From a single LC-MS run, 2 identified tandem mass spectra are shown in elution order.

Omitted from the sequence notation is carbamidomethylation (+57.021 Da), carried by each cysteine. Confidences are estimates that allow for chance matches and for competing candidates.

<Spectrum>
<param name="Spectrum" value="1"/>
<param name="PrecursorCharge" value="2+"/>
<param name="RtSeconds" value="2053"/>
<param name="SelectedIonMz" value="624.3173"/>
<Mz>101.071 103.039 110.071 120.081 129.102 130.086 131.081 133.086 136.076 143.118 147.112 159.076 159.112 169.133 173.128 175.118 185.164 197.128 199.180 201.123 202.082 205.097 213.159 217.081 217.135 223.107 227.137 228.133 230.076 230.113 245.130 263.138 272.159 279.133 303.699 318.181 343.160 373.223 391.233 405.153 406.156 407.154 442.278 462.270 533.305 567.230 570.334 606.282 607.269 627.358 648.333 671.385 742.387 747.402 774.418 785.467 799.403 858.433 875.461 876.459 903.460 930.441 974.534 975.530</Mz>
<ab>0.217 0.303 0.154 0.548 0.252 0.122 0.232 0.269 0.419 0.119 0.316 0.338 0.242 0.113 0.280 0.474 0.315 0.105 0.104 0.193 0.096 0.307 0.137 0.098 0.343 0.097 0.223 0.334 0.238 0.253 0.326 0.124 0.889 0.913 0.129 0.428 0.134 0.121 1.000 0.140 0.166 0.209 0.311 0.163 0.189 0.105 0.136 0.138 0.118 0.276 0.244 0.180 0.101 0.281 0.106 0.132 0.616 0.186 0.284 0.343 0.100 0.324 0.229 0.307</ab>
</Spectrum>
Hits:
* FGLMGDGQPIGR [confident, 99%]
Bonds covered: 8 of 11 | Observed mass: 1246.620 Da | Cleavage: one end was not made by the enzyme | Order not shown by the fragments: F1-G2, P9-G11
Interpreted peaks: [(799.40, "y8"), (120.08, "imm. F"), (175.12, "y1"), (318.18, "b3"), (930.44, "y9"), (442.28, "y4"), (205.10, "b2"), (627.36, "y6"), (230.08, "GDG internal"), (101.07, "imm. Q"), (570.33, "y5"), (742.39, "y7")]

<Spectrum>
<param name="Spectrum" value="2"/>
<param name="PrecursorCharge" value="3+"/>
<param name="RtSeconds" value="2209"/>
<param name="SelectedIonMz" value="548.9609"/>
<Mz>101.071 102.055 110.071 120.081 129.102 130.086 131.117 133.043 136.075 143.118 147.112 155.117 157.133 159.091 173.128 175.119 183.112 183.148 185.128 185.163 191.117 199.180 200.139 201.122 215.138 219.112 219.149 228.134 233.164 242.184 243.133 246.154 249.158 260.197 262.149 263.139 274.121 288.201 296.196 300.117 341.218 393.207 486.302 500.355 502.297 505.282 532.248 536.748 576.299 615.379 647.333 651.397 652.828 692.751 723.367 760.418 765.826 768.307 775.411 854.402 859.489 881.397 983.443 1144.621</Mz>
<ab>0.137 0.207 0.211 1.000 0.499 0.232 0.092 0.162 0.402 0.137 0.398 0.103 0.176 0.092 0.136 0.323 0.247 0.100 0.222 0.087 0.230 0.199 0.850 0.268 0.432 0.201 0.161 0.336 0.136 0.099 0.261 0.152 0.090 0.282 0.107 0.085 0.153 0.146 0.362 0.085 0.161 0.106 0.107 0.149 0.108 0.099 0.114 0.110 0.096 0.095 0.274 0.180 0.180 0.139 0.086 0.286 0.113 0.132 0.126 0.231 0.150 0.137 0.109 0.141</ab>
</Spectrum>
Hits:
* NLICN[Deamidated]GLVLAEDGKK [fairly confident, 95%]
Bonds covered: 8 of 14 | Observed mass: 1643.861 Da | Order not shown by the fragments: N1-L2, N5-L7, E11-K14
Interpreted peaks: [(200.14, "a2"), (129.10, "y1-18"), (147.11, "y1"), (228.13, "b2"), (760.42, "y7"), (647.33, "y6"), (130.09, "y1-17"), (102.06, "imm. E"), (652.83, "y12^2"), (133.04, "imm. C(cam)"), (341.22, "b3"), (859.49, "y8"), (1144.62, "y11"), (576.30, "y5")]

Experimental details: The sample was prepared from Arabidopsis thaliana. Sample conditions: material: anthers; time: flower stage 12-15; genotype: wild type; extract: anti-FLAG immunoprecipitation. The enzyme used for digestion was trypsin. Tandem mass spectra were obtained on LTQ by means of HCD fragmentation.